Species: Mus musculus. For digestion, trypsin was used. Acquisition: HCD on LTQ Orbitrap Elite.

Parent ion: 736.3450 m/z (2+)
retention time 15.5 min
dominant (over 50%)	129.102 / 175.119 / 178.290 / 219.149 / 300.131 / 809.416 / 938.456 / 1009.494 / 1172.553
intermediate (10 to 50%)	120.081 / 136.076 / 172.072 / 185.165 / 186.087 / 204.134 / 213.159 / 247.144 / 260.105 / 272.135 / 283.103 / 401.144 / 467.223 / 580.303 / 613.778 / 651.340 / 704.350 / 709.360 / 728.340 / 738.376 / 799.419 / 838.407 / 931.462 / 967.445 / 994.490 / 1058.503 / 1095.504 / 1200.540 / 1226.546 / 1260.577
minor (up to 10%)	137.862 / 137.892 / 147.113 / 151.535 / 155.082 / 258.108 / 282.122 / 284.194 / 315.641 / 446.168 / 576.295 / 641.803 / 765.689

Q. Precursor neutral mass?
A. 1470.675 Da, obtained as 2 × (m/z − 1.00728).

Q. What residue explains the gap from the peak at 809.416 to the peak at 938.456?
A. Between the peaks lies a gap of 129.040, matching glutamate (E), for which the residue mass is 129.043.

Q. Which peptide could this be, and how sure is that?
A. NGQYAEASALYER
Probability correct: 0.99

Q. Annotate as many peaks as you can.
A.
- imm(Y), 136.08
- b2, 172.07
- y1, 175.12
- GQ internal, 186.09
- a3, 272.14
- b3-H2O, 282.12
- b3-NH3, 283.10
- b3, 300.13
- b4-NH3, 446.17
- y3, 467.22
- y4, 580.30
- y11-H2O++, 641.80
- y5, 651.34
- y6, 738.38
- y7, 809.42
- y8, 938.46
- y9, 1009.49
- y10, 1172.55
Looks chimeric with: FVMQEEFSRDGK (2+), giving y1 147.11, y2 204.13, b2 247.14, y6 709.36, y7 838.41, y8 967.45, y9 1095.50, y10 1226.55